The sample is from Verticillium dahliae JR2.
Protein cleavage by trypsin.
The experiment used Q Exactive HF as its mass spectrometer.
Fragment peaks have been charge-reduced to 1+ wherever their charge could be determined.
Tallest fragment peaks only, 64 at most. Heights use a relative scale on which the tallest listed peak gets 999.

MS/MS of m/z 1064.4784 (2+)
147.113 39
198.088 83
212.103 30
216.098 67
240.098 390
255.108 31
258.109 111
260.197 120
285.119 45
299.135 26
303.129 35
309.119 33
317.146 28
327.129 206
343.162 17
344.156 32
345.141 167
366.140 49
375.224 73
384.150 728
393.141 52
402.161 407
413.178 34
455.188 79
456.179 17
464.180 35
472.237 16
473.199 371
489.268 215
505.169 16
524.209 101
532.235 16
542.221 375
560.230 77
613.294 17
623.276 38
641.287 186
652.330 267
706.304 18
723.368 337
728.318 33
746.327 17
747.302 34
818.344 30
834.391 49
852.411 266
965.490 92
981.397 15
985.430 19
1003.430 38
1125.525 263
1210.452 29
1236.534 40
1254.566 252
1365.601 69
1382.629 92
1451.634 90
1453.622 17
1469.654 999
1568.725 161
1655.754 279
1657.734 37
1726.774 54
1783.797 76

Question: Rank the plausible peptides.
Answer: [Acetyl]-SQSGASVSQEC[Carbamidomethyl]IEAYNDLK
Certainty: 99%

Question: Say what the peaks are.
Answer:
y1	147.11
internal QS-H2O	198.09
internal QS	216.10
b2-H2O	240.10
b2	258.11
y2	260.20
internal SGAS	303.13
a3	317.15
b3-H2O	327.13
internal NDL	343.16
internal QSGA	344.16
b3	345.14
y3	375.22
b4-H2O	384.15
internal YND	393.14
b4	402.16
b5-H2O	455.19
b5-NH3	456.18
internal AYND	464.18
y4-NH3	472.24
b5	473.20
y4	489.27
internal SQEC[Carbamidomethyl]	505.17
a6	532.24
b6-H2O	542.22
b6	560.23
b7-H2O	641.29
y5	652.33
y6	723.37
b8-H2O	728.32
b8	746.33
y7-H2O	834.39
y7	852.41
y8	965.49
b10-H2O	985.43
b10	1003.43
y9	1125.53
y10	1254.57
y11-NH3	1365.60
y11	1382.63
y12-H2O	1451.63
y12	1469.65
y13	1568.73
y14	1655.75
y15	1726.77
y16	1783.80

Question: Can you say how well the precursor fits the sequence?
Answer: Calc. m/z 1064.4786, error -0.2 ppm.